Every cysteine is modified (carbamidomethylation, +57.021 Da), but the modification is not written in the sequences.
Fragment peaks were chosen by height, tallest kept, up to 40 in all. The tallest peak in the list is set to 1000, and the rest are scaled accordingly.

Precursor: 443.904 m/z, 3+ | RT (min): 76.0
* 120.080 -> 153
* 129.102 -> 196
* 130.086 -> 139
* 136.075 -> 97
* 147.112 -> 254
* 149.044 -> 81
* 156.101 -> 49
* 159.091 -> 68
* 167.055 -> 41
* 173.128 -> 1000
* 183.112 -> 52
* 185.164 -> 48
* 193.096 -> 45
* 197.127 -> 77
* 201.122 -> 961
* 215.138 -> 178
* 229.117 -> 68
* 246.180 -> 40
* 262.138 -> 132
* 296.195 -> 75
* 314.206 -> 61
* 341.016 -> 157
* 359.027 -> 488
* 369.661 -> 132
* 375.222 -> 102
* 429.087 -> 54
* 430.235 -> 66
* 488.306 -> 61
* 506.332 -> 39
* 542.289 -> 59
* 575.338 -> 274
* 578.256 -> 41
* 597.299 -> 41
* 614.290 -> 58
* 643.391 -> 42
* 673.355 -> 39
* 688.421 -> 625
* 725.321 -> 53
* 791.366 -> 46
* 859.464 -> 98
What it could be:
1. DIELSEHFLVK (99%)
PTMs: none | Elemental formula: C61H96N14O19 | Theoretical neutral mass: 1328.6976 Da | Matched intensity: 34% | Cleavages seen: 6 of 10 | Protein's organism: Mus musculus | Precursor neutral mass: 1328.690 Da
Peak identities:
ion	m/z
y1+ +K	147.11
y2+ +V	246.18
y4+ +FL	506.33
y5+ +H	643.39
y7+ +SE	859.46
y7++	430.24
b2+ +DI	229.12
y1-H2O+	129.10
y1-NH3+	130.09
y9-H2O++	542.29
a2+	201.12
immonium F	120.08

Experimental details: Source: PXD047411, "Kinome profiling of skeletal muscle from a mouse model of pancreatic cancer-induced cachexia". Taxonomy: Mus musculus. For digestion, trypsin was used. Instrument and fragmentation method: Q Exactive HF, HCD.